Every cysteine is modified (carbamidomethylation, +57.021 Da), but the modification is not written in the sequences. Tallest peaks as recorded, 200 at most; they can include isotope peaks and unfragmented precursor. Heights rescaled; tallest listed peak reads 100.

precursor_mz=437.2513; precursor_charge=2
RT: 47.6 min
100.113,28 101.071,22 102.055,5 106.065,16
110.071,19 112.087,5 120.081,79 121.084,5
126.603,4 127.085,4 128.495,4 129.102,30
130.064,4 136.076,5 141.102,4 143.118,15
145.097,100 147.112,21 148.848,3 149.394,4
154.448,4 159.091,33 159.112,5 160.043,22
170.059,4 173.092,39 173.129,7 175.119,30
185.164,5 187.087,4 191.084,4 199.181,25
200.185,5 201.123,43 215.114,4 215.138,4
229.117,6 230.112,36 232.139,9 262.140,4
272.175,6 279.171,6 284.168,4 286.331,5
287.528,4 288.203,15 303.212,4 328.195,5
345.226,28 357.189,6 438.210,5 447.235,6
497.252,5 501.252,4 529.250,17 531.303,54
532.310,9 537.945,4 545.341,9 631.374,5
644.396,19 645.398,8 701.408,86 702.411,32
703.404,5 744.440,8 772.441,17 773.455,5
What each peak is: y1 +R at 175.12; y2 +G at 232.14; y3 +I at 345.23; y4 +W at 531.30; y6 +GL at 701.41; y7 +A at 772.44; b2 +TA at 173.09; b3 +G at 230.11; y2-NH3 at 215.11; y3-NH3 at 328.20; a2 at 145.10; int(GLW) at 357.19; imm(R-NH3) at 112.09; imm(W) at 159.09; y4 13C at 532.31; y6 13C at 702.41
Top candidate: TAGLWIGR, very high
Calculated monoisotopic mass: 872.4868 Da
Mass error: +1.4 ppm
Explained intensity: 47%
Bond coverage: 7 of 7
Observed mass: 872.488 Da
Residues whose order the peaks leave open: none

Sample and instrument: Digest: trypsin. The instrument was Q Exactive.